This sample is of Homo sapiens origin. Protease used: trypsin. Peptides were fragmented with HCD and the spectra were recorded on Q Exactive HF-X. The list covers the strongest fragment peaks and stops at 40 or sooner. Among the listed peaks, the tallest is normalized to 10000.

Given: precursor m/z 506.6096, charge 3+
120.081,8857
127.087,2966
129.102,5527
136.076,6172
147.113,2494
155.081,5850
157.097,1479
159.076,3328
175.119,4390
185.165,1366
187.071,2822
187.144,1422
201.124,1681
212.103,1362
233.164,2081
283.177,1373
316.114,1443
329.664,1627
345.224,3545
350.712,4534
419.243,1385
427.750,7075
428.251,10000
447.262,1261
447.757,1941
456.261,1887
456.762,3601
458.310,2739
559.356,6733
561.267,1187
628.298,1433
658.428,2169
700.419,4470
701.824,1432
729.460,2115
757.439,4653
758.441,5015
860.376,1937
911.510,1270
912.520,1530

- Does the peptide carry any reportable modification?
  No, nothing to report.

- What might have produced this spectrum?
  YGKDPPMAVTLGLR, 99%

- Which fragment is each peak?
  136.076 Imm-Y; 175.119 y1; 329.664 b6^2; 345.224 y3; 458.310 y4; 559.356 y5; 561.267 b5; 658.428 y6; 729.460 y7
Likely also present: VGPGPALMLR, 2+, precursor 505.79. Ions: 157.097 b2; 419.243 y3; 700.419 y6; 757.439 y7; 911.510 y9